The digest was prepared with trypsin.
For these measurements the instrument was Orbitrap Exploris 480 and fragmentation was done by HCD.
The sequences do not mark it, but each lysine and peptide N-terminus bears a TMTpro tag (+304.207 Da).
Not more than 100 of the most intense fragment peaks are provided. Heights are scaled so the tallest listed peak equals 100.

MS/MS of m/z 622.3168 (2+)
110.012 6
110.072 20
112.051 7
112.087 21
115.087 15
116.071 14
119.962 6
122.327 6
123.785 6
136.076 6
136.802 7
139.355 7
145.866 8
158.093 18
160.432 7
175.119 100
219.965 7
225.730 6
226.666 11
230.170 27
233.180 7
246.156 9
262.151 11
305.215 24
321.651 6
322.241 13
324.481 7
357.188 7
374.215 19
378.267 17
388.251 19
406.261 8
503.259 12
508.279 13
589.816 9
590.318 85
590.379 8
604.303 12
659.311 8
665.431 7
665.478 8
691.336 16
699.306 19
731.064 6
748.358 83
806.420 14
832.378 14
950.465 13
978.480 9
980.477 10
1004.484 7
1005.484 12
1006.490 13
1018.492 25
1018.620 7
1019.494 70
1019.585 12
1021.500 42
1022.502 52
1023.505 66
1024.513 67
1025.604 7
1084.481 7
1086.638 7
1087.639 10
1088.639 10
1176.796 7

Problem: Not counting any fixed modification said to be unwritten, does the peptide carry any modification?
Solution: Yes, it carries oxidation on M2.

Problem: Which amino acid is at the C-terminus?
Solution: R = arginine.

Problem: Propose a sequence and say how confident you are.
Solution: TM(+15.99)STEQAR
Confidence: 0.99

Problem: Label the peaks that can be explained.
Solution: 112.087 (Imm-R-NH3); 158.093 (y1-NH3); 175.119 (y1); 246.156 (y2); 305.215 (whole tag); 357.188 (y3-NH3); 374.215 (y3); 378.267 (a1); 406.261 (b1); 503.259 (y4); 590.318 (prec-CH4SO^2+); 604.303 (y5); 691.336 (y6); 806.420 (b5-CH4SO); 980.477 (b6-H2O)